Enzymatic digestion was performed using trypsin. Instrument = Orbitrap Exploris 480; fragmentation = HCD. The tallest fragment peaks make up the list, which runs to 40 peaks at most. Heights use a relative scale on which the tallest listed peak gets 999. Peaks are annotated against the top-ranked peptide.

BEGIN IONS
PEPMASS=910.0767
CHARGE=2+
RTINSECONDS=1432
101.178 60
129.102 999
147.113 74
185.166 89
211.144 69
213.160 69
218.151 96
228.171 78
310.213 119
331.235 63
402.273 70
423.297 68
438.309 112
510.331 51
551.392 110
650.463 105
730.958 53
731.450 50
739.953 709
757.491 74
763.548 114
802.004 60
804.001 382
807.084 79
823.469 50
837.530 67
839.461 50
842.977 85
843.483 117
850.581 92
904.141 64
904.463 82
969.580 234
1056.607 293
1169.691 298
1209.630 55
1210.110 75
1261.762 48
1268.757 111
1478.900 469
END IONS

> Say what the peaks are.
147.113 is y1, 218.151 is y2, 331.235 is y3, 402.273 is y4, 757.491 is y8, 969.580 is y10, 1056.607 is y11, 1169.691 is y12, 1268.757 is y13, 1478.900 is y15, 739.953 is y15 2+, 804.001 is y16 2+, 213.160 is b2, 438.309 is b4, 551.392 is b5, 650.463 is b6, 763.548 is b7, 850.581 is b8, 129.102 is y1-H2O, 185.166 is a2, 211.144 is int. PL, 228.171 is int. VK, 310.213 is int. PLV, 423.297 is int. PLVL, 510.331 is int. PLVLS

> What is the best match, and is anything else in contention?
LVKPLVLSPDKGAVALAK, 0.99

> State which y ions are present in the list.
y1, y2, y3, y4, y8, y10, y11, y12, y13, y15 and y16.

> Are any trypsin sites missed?
After K11; 1 in total.